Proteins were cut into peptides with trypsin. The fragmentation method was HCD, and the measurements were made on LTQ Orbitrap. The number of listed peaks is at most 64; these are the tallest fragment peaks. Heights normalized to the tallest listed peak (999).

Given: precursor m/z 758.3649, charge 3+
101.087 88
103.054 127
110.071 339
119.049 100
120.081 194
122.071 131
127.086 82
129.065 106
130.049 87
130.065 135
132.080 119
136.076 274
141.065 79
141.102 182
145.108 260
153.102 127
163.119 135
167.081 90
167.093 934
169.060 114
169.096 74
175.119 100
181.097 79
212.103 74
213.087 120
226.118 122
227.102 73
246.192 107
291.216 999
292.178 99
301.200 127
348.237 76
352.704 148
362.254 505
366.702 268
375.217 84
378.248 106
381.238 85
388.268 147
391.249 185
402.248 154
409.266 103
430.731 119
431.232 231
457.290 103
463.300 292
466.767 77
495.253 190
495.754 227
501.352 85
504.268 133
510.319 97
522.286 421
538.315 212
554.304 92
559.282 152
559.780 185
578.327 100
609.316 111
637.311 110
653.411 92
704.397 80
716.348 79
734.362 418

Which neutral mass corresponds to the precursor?
A neutral mass of 2272.073 Da follows from (m/z − 1.00728) × 3.

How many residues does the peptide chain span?
It contains 15 residues.

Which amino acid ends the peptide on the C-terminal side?
K, that is, lysine.

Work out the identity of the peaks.
291.216 (y1 +K[iTRAQ4plex]) | 362.254 (y2 +A) | 522.286 (y3 +C[Carbamidomethyl]) | 637.311 (y4 +D) | 734.362 (y5 +P) | 292.178 (b1 +[iTRAQ4plex]-F) | 391.249 (b2 +V) | 538.315 (b3 +F) | 366.702 (b4(2+) +H[Carbamidomethyl]) | 430.731 (b5(2+) +Q) | 495.253 (b6(2+) +E) | 559.282 (b7(2+) +Q) | 716.348 (y5-H2O) | 510.319 (a3) | 213.087 (int PD) | 110.071 (Imm-H) | 120.081 (Imm-F) | 136.076 (Imm-Y) | 145.108 (intact tag) | 495.754 (b6(2+)+i) | 559.780 (b7(2+)+i)

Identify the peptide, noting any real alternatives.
{"[iTRAQ4plex]-FVFH[Carbamidomethyl]QEQVYC[Carbamidomethyl]PDC[Carbamidomethyl]AK[iTRAQ4plex]": "90%"}

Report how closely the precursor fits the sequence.
Computed m/z 758.3622, giving +3.5 ppm error.